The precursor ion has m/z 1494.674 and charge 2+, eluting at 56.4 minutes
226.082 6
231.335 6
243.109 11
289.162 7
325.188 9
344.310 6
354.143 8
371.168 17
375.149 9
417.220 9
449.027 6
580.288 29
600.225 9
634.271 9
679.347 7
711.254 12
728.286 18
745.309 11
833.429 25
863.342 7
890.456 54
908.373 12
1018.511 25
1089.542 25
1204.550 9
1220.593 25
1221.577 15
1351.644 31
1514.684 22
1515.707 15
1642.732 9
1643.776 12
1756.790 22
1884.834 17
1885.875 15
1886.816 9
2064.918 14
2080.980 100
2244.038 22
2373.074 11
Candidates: {"WGMQNQYPVQNQYMMAQGPGVYQNR": 0.99}
Mods: none
Elemental formula: C130H190N38O38S3
Calculated monoisotopic mass: 2987.3265 Da
Matched intensity: 77%
Bond coverage: 17 of 24
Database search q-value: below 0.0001
Precursor neutral mass: 2987.333 Da
Ion assignments: 243.109 internal QN | 289.162 y2 | 325.188 internal PVQ | 371.168 internal QNQ | 375.149 b3 | 417.220 y3 | 580.288 y4 | 600.225 b5-NH3 | 679.347 y5 | 728.286 b6-NH3 | 745.309 b6 | 833.429 y7 | 890.456 y8 | 908.373 b7 | 1018.511 y9 | 1089.542 y10 | 1220.593 y11 | 1351.644 y12 | 1514.684 y13 | 1642.732 y14 | 1756.790 y15 | 1884.834 y16 | 2080.980 y18 | 2244.038 y19

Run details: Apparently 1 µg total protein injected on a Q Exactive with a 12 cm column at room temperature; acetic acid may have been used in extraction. Digest: trypsin. Ions fragmented via HCD.